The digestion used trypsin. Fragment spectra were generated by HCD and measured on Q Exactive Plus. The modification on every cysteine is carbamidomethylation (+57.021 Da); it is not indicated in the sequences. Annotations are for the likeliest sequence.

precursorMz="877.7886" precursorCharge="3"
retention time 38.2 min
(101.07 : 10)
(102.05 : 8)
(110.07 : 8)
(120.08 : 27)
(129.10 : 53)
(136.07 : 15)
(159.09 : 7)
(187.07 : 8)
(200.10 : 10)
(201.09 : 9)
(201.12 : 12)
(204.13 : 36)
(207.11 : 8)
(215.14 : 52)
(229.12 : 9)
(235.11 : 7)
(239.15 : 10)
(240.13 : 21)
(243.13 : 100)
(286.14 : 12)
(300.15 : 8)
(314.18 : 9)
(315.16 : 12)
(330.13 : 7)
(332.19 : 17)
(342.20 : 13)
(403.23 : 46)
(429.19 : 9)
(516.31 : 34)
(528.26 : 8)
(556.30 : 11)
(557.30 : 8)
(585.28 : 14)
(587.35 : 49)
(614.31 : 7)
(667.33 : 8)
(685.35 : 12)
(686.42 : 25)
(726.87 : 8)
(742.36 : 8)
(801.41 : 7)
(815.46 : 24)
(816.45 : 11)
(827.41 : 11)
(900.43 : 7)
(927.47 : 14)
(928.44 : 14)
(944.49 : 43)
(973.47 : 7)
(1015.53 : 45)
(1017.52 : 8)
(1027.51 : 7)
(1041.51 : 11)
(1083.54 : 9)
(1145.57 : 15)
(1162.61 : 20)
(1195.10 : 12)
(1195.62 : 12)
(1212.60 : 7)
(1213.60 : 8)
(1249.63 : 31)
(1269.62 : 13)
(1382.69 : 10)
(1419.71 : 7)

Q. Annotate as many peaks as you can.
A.
imm(Q): 101.07
imm(E): 102.05
imm(F): 120.08
internal-GE: 187.07
internal-AQ: 200.10
internal-AE: 201.09
internal-LS: 201.12
y2: 204.13
internal-SF-CO: 207.11
a2: 215.14
internal-EV: 229.12
internal-SF: 235.11
b2: 243.13
internal-EVG: 286.14
internal-EGI: 300.15
y3-H2O: 314.18
y3-NH3: 315.16
internal-AEE: 330.13
y3: 332.19
b3: 342.20
y4: 403.23
internal-EGIE: 429.19
y5: 516.31
b5: 528.26
b6: 585.28
y6: 587.35
y7: 686.42
b14-NH3++: 726.87
y8: 815.46
b8: 827.41
b17-NH3++: 900.43
y9-NH3: 927.47
y9: 944.49
b18++: 973.47
y10: 1015.53
y22++: 1145.57
y11: 1162.61
y23++: 1195.10
b11: 1212.60
b11 M+1: 1213.60
y12: 1249.63
b12: 1269.62

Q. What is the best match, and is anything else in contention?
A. {"LEVGEGIEKQEGLSFAEEVALAQKG": 0.99}

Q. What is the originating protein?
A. Elongation factor Ts (tsf, Q9KPV3), residues 256 to 280.

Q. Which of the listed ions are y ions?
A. y2, y3, y4, y5, y6, y7, y8, y9, y10, y11, y12, y22 and y23.

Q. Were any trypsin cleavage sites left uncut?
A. n = 2; after K9 and K24.

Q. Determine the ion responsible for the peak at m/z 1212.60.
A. m/z 1212.60 is labelled b11, which refers to the first 11 residues (LEVGEGIEKQE), charge 1+.